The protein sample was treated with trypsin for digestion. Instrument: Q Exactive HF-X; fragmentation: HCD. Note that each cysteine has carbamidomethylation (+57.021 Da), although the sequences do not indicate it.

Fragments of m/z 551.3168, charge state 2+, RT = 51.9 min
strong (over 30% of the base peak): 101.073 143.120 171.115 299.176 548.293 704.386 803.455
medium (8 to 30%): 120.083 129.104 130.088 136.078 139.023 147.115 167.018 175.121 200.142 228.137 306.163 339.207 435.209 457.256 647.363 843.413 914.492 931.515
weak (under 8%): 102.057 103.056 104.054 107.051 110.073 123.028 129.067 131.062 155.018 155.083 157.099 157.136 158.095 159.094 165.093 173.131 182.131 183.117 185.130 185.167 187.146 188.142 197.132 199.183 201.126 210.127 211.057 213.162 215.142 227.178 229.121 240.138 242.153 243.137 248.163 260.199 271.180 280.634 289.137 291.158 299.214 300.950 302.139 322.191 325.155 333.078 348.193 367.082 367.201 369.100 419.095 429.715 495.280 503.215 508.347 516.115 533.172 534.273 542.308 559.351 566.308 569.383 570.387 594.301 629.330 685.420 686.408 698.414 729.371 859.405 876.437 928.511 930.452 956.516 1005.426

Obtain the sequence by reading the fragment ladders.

The neutral mass calculated from the precursor m/z 551.3168 and charge 2+ is 1100.619 Da.

The y ladder begins at 19.018 (water plus a proton) and is read from the C-terminus:
y1 175.121: +156.103 = R
y2 306.163: +131.042 = M
y3 435.209: +129.046 = E
y4 548.293: +113.084 = L/I
y5 647.363: +99.070 = V
y6 704.386: +57.023 = G
y7 803.455: +99.069 = V
y8 931.515: +128.060 = Q
The last y ion falls 170.11 short of MH+, which corresponds to possibly A + V, or G + L/I

Reading from the N-terminal end, the b series starts at a proton (1.007):
b2 171.115: +170.108 = possibly A + V, or G + L/I
b3 299.176: +128.061 = Q

Sequence with mass gaps: [170.108]QVGVLEMR. Any L could be I.

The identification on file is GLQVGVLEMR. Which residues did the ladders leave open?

170.108 Da is GL, whose residues add up to 170.106.
Whole peptide: calculated 1100.601 Da, measured 1100.619.

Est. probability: 99%
Labelled peaks:
175.12,y1
306.16,y2
435.21,y3
548.29,y4
647.36,y5
704.39,y6
803.46,y7
931.52,y8
171.12,b2
299.18,b3
158.10,y1-NH3
289.14,y2-NH3
914.49,y8-NH3
457.26,y8-H2O++
143.12,a2
271.18,a3
542.31,prec-H2O++
129.10,int. VG-CO
157.10,int. VG
185.17,int. VL-CO
200.14,int. QV-CO
213.16,int. VL
215.14,int. LE-CO
228.14,int. QV
242.15,int. LQ
243.14,int. LE
101.07,imm(Q)
102.06,imm(E)
104.05,imm(M)